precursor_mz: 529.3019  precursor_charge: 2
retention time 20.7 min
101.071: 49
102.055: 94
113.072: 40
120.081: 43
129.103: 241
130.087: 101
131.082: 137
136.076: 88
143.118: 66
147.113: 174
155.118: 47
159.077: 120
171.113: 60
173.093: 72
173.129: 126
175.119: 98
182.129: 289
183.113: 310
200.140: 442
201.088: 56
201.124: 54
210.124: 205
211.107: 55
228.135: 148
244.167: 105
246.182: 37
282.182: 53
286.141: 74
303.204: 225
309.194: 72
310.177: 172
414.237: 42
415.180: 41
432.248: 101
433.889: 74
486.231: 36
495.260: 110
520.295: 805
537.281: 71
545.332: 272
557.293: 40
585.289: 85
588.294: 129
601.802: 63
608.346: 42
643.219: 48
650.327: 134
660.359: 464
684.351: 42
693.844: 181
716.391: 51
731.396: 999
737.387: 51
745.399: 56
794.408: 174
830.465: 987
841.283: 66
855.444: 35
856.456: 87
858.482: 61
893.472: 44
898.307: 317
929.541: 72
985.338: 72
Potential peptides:
1) QVVADLEGVK (confidence 0.99)
Modified residues: none | Elemental formula: C46H80N12O16 | Calculated mass: 1056.5815 Da | Share of listed intensity explained: 66% | Bond coverage: 9 of 9 | Protein match: MIP18 family-like domain-containing protein (MMP1615, Q6LWU1) | Protein positions: 63-72 | Order not fixed by the main ion series: none
Assigned peaks: 147.113 -> y1, 246.182 -> y2, 303.204 -> y3, 432.248 -> y4, 545.332 -> y5, 660.359 -> y6, 731.396 -> y7, 830.465 -> y8, 929.541 -> y9, 228.135 -> b2, 129.103 -> y1-H2O, 130.087 -> y1-NH3, 414.237 -> y4-H2O, 210.124 -> b2-H2O, 211.107 -> b2-NH3, 309.194 -> b3-H2O, 310.177 -> b3-NH3, 495.260 -> b5-H2O, 608.346 -> b6-H2O, 737.387 -> b7-H2O, 794.408 -> b8-H2O, 893.472 -> b9-H2O, 101.071 -> a1, 200.140 -> a2, 520.295 -> precursor-H2O(2+), 143.118 -> int(VA-CO), 171.113 -> int(VA), 286.141 -> int(VAD), 102.055 -> imm. E

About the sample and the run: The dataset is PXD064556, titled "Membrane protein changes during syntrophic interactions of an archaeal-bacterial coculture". Organisms in this study: Nitratidesulfovibrio vulgaris str. Hildenborough and Methanococcus maripaludis S2. Experimental condition: material: whole cells; medium: CCMA medium, anaerobic, 37 °C; time: stationary phase. Protein digestion was performed with trypsin. Measured on Orbitrap Exploris 480 (HCD).